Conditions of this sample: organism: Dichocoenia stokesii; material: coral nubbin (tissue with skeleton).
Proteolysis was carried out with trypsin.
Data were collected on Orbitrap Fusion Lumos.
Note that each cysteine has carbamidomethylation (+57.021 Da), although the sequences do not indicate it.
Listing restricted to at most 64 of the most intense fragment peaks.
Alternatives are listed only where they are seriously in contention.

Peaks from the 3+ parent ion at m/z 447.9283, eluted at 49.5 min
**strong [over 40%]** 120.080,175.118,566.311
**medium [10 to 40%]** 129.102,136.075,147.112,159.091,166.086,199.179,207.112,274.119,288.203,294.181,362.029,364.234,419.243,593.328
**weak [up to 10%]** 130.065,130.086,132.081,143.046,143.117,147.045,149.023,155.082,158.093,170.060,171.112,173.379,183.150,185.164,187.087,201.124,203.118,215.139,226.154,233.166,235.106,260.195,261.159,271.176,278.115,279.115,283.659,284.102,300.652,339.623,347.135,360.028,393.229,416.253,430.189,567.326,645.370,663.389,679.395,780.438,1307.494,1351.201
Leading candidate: LLHPTTLFMLR, 99%
Chemical formula: C63H104N16O14S
Theoretical neutral mass: 1340.7639 Da
Precursor mass error: -0.6 ppm
Explained intensity: 52%
Order taken from the database: L1-H3, P4-T5
What each peak is: 175.118 (y1), 288.203 (y2), 419.243 (y3), 566.311 (y4), 283.659 (y4^2), 679.395 (y5), 780.438 (y6), 364.234 (b3), 158.093 (y1-NH3), 271.176 (y2-NH3), 645.370 (b6-H2O), 199.179 (a2), 215.139 (internal-TL), 233.166 (internal-LF-CO), 261.159 (internal-LF), 279.115 (internal-FM), 120.080 (immonium F)